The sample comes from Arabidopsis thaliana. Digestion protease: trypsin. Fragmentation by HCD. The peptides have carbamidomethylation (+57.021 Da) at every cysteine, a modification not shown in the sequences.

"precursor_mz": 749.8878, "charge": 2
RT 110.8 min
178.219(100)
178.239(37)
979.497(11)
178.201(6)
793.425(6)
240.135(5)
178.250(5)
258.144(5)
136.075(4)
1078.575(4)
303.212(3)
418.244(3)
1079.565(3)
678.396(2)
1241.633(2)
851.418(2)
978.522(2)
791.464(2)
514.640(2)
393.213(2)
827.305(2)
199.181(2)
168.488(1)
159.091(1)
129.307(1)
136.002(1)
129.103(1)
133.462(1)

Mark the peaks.
129.103: y1-H2O
136.075: imm. Y
159.091: imm. W
240.135: b3-H2O
258.144: b3
303.212: y2
418.244: y3
678.396: y5
793.425: y6
979.497: y7
1078.575: y8
1241.633: y9

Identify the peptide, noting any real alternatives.
GSLYVWDLFN(+0.98)RK - 98%

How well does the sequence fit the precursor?
A theoretical m/z of 749.8881 puts the error at -0.4 ppm.

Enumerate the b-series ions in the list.
b3.

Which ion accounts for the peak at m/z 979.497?
m/z 979.497 = y7; the last 7 residues (WDLFNRK), charge 1+.